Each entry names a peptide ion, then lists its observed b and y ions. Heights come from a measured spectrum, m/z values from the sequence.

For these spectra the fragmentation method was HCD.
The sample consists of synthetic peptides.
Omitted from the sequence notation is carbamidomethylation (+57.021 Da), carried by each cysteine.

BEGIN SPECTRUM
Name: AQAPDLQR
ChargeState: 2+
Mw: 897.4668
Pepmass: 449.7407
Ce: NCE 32
# m/z, Abundance, annotation
175.12, 12, y1
200.10, 76, b2
271.14, 15, b3
303.18, 4, y2
314.67, 27, y5^2
416.26, 38, y3
531.29, 17, y4
628.34, 100, y5
699.38, 97, y6
END SPECTRUM

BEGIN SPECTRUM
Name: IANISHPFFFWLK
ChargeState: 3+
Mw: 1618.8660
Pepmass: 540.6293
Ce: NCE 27
# m/z, Abundance, annotation
147.11, 6, y1
185.13, 19, b2
260.20, 4, y2
299.17, 5, b3
446.28, 2, y3
492.77, 9, y7^2
561.30, 7, y8^2
593.34, 2, y4
604.82, 14, y9^2
661.36, 11, y10^2
718.38, 76, y11^2
740.41, 3, y5
753.90, 100, y12^2
887.48, 2, y6
984.53, 29, y7
1121.59, 3, y8
1208.63, 6, y9
1360.68, 2, b11
END SPECTRUM

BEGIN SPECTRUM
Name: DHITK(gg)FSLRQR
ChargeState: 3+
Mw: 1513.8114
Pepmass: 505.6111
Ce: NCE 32
# m/z, Abundance, annotation
175.12, 3, y1
253.09, 54, b2
303.18, 2, y2
366.18, 8, b3
403.74, 3, y6^2
524.80, 7, y7^2
575.33, 76, y8^2
631.87, 100, y9^2
700.40, 1, y10^2
END SPECTRUM

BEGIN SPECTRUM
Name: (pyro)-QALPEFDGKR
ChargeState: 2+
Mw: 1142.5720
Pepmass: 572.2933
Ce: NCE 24
# m/z, Abundance, annotation
175.12, 2, y1
296.16, 3, b3
360.24, 5, y3
393.21, 1, b4
424.72, 100, y7^2
475.26, 4, y4
481.26, 7, y8^2
522.26, 2, b5
622.33, 9, y5
751.37, 4, y6
848.43, 17, y7
END SPECTRUM

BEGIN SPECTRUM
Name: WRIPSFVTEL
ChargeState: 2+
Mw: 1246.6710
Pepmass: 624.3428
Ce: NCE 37
# m/z, Abundance, annotation
132.10, 25, y1
261.14, 4, y2
343.19, 22, b2
362.19, 4, y3
443.75, 3, b7^2
456.27, 14, b3
494.27, 4, b8^2
640.36, 27, b5
787.42, 100, b6
886.49, 38, b7
987.54, 13, b8
1116.58, 14, b9
END SPECTRUM

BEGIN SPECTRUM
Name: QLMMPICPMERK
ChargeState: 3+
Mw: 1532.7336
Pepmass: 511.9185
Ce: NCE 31
# m/z, Abundance, annotation
147.11, 5, y1
242.15, 8, b2
303.21, 6, y2
330.68, 20, y5^2
373.19, 9, b3
410.69, 23, y6^2
432.26, 5, y3
467.24, 5, y7^2
504.23, 7, b4
515.76, 100, y8^2
563.30, 7, y4
581.28, 20, y9^2
601.28, 4, b5
646.80, 4, y10^2
660.35, 100, y5
714.37, 3, b6
820.38, 45, y6
933.46, 6, y7
1030.52, 11, y8
END SPECTRUM

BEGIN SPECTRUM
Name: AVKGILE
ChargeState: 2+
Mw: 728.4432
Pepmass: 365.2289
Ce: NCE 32
# m/z, Abundance, annotation
148.06, 100, y1
171.11, 13, b2
261.14, 17, y2
299.21, 37, b3
356.23, 39, b4
469.31, 42, b5
559.34, 28, y5
582.40, 7, b6
658.41, 2, y6
END SPECTRUM